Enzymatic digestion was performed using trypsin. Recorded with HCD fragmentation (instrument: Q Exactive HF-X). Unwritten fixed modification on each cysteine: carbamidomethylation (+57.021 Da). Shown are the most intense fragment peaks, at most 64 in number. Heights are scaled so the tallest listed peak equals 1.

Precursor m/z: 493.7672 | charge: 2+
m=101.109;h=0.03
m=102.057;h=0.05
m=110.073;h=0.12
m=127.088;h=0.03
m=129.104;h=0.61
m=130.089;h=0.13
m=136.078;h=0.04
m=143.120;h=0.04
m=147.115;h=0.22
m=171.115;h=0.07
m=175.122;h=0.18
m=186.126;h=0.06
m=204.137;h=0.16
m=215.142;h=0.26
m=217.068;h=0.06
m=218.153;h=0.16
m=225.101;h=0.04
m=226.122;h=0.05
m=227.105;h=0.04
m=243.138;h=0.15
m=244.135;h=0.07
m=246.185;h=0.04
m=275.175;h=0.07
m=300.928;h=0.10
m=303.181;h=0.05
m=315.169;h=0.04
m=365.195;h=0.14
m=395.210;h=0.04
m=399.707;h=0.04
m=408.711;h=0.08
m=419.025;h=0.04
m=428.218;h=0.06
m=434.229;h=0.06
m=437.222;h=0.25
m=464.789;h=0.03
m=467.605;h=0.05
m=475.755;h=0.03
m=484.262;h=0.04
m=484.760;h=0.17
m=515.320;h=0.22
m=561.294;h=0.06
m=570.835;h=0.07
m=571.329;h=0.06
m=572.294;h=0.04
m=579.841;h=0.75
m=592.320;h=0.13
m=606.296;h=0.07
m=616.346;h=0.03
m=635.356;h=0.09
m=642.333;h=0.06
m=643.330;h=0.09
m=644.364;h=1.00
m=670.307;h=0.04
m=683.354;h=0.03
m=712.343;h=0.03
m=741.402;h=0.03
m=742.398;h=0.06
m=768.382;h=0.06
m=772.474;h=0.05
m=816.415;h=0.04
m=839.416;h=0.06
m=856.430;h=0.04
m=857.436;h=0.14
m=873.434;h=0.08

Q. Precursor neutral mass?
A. Result 985.520 Da; calc: (m/z − 1.00728) × 2.

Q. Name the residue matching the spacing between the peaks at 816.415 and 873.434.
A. With a residue mass of 57.021, glycine (G) matches the gap of 57.019.

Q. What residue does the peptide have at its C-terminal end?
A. Lysine, i.e. K.

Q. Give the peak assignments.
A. y1 (147.115), y2 (204.137), y3 (275.175), y6 (592.320), y7++ (365.195), y8 (816.415), y8++ (408.711), y9 (873.434), y9++ (437.222), b2 (171.115), b4 (395.210), y1-H2O (129.104), y1-NH3 (130.089), y2-H2O (186.126), y8-H2O++ (399.707), y9-H2O++ (428.218), a2 (143.120), p-H2O++ (484.760), imm. K (101.109), imm. H (110.073)

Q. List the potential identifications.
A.
1) IGSHVSMAGK - secure, 99%

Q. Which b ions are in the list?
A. b2 and b4.

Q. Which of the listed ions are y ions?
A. y1, y2, y3, y6, y7, y8 and y9.

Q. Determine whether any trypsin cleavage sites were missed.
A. No, none.

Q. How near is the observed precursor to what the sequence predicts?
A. The error is +18.6 ppm, given a calculated m/z of 493.7580.